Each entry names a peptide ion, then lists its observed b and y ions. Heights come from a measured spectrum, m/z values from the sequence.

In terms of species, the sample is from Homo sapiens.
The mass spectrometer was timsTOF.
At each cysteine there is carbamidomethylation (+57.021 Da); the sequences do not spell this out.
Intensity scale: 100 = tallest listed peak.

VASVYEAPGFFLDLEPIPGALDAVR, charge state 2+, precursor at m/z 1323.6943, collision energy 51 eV
258.145 26 b3
345.224 51 y3
460.251 15 y4
520.277 24 b5
573.336 15 y5
644.373 34 y6
649.319 44 b6
701.394 12 y7
720.356 46 b7
798.447 100 y8
874.430 24 b9
911.531 36 y9
1008.584 22 y10
1021.499 21 b10
1137.626 17 y11
1250.710 14 y12
1281.651 17 b12
1365.737 30 y13
1396.678 7 b13
1478.821 10 y14
1509.762 12 b14
1638.805 8 b15

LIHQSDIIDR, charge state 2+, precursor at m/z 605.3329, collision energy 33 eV
364.234 100 b3
403.230 41 y3
516.314 67 y4
579.325 72 b5
631.341 97 y5
694.352 48 b6
718.373 64 y6
807.436 59 b7
846.432 46 y7
983.490 88 y8

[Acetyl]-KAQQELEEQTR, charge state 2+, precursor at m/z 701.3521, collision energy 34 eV
276.167 60 y2
370.208 71 b3
404.225 92 y3
533.268 72 y4
627.310 71 b5
662.310 41 y5
740.394 65 b6
775.394 43 y6
869.436 100 b7
904.437 38 y7
998.479 50 b8
1032.496 31 y8
1126.537 77 b9
1160.554 43 y9
1231.591 87 y10

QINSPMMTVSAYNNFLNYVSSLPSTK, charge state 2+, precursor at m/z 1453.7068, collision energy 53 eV
432.245 42 y4
443.225 58 b4
632.361 75 y6
719.393 65 y7
818.462 100 y8
1002.475 48 b9
1095.568 48 y10
1208.652 65 y11

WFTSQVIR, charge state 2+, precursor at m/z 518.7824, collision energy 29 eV
288.203 11 y2
334.155 8 b2
387.271 15 y3
435.203 6 b3
515.330 15 y4
522.235 11 b4
602.362 43 y5
650.293 15 b5
703.410 100 y6
850.478 50 y7